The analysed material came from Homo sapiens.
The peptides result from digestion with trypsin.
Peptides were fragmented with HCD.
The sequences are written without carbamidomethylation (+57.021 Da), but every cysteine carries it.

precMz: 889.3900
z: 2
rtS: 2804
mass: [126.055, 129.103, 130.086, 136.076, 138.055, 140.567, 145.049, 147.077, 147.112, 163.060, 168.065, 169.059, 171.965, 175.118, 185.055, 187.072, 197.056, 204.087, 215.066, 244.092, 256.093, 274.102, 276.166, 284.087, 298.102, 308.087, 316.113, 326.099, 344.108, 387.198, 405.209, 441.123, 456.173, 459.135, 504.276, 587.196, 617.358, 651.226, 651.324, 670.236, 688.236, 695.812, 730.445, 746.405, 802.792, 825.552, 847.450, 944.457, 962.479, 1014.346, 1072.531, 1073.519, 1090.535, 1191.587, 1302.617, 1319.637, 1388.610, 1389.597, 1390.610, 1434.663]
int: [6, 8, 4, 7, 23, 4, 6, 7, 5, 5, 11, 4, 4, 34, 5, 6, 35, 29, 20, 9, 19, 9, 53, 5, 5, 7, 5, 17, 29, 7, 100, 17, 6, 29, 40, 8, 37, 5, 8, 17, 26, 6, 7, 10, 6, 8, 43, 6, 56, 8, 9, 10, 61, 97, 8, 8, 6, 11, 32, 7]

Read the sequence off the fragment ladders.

The 2+ precursor at m/z 889.3900 corresponds to a neutral mass of 1776.765 Da.

y ions read from the C-terminal end; the starting point is water plus a proton (19.018):
y1 175.118: +156.100 = R
y2 276.166: +101.048 = T
y3 405.209: +129.043 = E
y4 504.276: +99.067 = V
y5 617.358: +113.082 = L/I
y6 746.405: +129.047 = E
y7 847.450: +101.045 = T
y8 962.479: +115.029 = D
y9 1090.535: +128.056 = Q
y10 1191.587: +101.052 = T
y11 1319.637: +128.050 = Q
y12 1434.663: +115.026 = D
Remaining mass between the last y ion and MH+: 343.11 = an open gap

b series, N-terminal end first, starting from the mass of a proton (1.007):
b? 215.066: +214.059 = an open gap
b? 344.108: +129.042 = E
b? 459.135: +115.027 = D
b? 587.196: +128.061 = Q
b? 688.236: +101.040 = T

What the steps support is <214.059>EDQTQDTELVETR; they leave the rest open. L is written for L/I.

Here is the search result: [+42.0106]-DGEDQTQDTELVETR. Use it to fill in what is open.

- [+42.0106]-DG: calculated 214.059, observed 214.059
Total: 1776.765 Da calculated, 1776.765 Da from the precursor.

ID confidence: 99%
Ions assigned:
175.12  y1
276.17  y2
405.21  y3
504.28  y4
617.36  y5
746.41  y6
847.45  y7
962.48  y8
1090.54  y9
1191.59  y10
1319.64  y11
1434.66  y12
215.07  b2
344.11  b3
459.14  b4
587.20  b5
688.24  b6
387.20  y3-H2O
944.46  y8-H2O
1072.53  y9-H2O
1073.52  y9-NH3
1302.62  y11-NH3
651.32  y11-H2O^2
197.06  b2-H2O
326.10  b3-H2O
441.12  b4-H2O
670.24  b6-H2O
187.07  a2
316.11  a3
244.09  int DQ